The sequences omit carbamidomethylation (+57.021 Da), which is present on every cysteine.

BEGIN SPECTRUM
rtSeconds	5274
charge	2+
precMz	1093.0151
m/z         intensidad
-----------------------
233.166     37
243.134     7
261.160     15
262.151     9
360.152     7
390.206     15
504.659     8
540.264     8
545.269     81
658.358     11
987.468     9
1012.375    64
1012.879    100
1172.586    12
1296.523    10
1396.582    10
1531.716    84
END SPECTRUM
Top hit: FIEYTPFDSNGQQLPGESR
Match confidence: 90%
PTMs: none
Elemental formula: C97H141N25O33
Error: +1.5 ppm
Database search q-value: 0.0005
Protein match: Large ribosomal subunit protein uL4c (rpl4, A0T0X3)
Observed mass: 2184.016 Da
Order not fixed by the main ion series: F1-I2, Y4-T5, P6-Q13, P15-E17, S18-R19
Matched peaks:
- y14, 1531.716
- y5, 545.269
- a2, 233.166
- b3, 390.206
- b2, 261.160
- y6, 658.358
- y2, 262.151
- internal IE, 243.134

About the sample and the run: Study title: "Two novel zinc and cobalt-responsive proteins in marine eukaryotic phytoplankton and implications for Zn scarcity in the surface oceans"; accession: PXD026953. The sample: organism: Thalassiosira pseudonana; strain: CCMP1335; material: whole cells; treatment: cobalt added (no zinc); time: log phase; medium: EDTA-buffered trace metal seawater medium. Proteolysis was carried out with trypsin. Measured on Q Exactive.